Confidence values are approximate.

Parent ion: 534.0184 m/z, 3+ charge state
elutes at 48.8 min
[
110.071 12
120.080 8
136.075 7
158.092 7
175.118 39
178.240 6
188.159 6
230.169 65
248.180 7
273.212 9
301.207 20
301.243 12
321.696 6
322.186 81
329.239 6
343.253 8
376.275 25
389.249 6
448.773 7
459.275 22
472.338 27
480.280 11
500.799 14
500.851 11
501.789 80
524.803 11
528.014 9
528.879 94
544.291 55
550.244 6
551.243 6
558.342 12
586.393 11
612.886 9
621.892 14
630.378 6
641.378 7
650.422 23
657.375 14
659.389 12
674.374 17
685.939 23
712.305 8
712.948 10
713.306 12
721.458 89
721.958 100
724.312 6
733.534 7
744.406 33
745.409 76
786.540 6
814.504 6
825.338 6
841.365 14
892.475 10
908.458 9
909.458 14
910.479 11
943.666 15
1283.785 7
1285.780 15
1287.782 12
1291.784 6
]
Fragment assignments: 230.169 is whole tag, 273.212 is a1, 301.207 is b1, 376.275 is y1, 472.338 is y4++, 528.014 is prec-H2O+++, 528.879 is y5++, 544.291 is b3, 586.393 is y6++, 612.886 is b7++, 650.422 is y7++, 657.375 is b4, 733.534 is y2, 943.666 is y4
Shortlist: {"[+229.1629]-AQDLPLK[+229.1629]K[+229.1629]": "99%"}
Backbone bonds with an ion: 6 of 7; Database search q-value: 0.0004; From protein: Extended synaptotagmin 1 (ESYT1, A0ABI7ZPZ3); Protein positions: 487-494; Order taken from the database: P5-L6

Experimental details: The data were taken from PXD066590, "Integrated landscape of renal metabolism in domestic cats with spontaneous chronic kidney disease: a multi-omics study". The sample derives from Felis catus. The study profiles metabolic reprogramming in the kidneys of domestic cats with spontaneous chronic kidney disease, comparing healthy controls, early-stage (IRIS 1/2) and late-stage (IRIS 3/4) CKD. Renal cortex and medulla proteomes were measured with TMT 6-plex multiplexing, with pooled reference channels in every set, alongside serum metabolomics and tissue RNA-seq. enzyme=trypsin. Instrument | Orbitrap Fusion Lumos.